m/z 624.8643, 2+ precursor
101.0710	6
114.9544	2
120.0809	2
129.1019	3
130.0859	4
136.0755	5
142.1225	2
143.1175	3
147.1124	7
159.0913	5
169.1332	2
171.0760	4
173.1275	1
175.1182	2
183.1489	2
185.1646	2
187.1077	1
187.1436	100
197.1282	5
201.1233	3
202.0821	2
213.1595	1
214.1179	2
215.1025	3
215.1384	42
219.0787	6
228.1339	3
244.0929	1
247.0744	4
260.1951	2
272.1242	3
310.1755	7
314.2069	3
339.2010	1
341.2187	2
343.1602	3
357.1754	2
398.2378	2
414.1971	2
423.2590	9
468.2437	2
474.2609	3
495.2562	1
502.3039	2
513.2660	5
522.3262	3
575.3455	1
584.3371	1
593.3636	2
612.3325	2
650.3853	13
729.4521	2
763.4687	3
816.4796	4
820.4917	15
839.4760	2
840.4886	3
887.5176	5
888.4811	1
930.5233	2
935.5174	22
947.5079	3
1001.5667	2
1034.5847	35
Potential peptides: {"TIVDGLGAVLYK": "99%"}
Mods: none
Elemental formula: C58H97N13O17
Theoretical neutral mass: 1247.7125 Da
Explained intensity: 75%
Protein: Protein kinase domain-containing protein (AXG93_1847s1390, A0A176VIR0)
Position in protein: 529-540
Protein's organism: Marchantia polymorpha
Measured neutral mass: 1247.714 Da
Fragment matches: 129.10 is y1-H2O, 130.09 is y1-NH3, 136.08 is imm. Y, 147.11 is y1, 185.16 is int(IV-CO), 187.11 is int(VD-CO), 187.14 is a2, 197.13 is b2-H2O, 213.16 is int(IV), 215.10 is int(VD), 215.14 is b2, 228.13 is int(GLG), 272.12 is int(VDG), 310.18 is y2, 314.21 is b3, 341.22 is int(LGAV), 343.16 is int(DGLG), 423.26 is y3, 468.24 is b5-H2O, 522.33 is y4, 593.36 is y5, 650.39 is y6, 763.47 is y7, 820.49 is y8, 935.52 is y9, 1034.58 is y10

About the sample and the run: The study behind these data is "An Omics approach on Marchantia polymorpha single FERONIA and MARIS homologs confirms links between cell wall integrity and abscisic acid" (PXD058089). Sample origin: Marchantia polymorpha. The sample: run type: fraction series; material: thallus with rhizoids; pooled conditions: Tak-1, Tak-2, Mpfer-1, Mpmri-1; extract: strong cation exchange fractionation; fraction: SCX fraction 5. Digest: trypsin. The spectra come from Q Exactive Plus, and fragmentation was by HCD.